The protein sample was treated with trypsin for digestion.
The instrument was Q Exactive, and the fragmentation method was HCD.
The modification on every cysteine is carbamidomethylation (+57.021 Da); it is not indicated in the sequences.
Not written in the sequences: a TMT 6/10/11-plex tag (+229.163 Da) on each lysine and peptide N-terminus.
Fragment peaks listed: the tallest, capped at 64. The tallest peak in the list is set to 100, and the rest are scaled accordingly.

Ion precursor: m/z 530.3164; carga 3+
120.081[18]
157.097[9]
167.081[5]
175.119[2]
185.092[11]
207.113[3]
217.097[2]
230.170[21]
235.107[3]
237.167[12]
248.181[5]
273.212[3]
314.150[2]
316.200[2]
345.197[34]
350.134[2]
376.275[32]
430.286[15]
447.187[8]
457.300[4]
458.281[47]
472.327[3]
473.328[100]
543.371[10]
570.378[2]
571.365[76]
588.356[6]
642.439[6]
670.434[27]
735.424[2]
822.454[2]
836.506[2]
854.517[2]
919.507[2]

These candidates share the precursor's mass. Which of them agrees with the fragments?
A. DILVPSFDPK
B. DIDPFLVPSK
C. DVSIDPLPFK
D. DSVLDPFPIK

A = DILVPSFDPK.

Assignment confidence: almost certain
Peak annotations:
120.081  Imm-F
157.097  internal PS-CO
167.081  internal PS-H2O
185.092  internal PS
207.113  internal SF-CO
217.097  internal SF-H2O
230.170  cleaved tag
235.107  internal SF
237.167  y2^2
345.197  b1
350.134  internal SFD
376.275  y1
430.286  a2
447.187  internal PSFD
458.281  b2
473.328  y2
543.371  a3
571.365  b3
588.356  y3
642.439  a4
670.434  b4
735.424  y4
822.454  y5
836.506  b6-H2O
854.517  b6
919.507  y6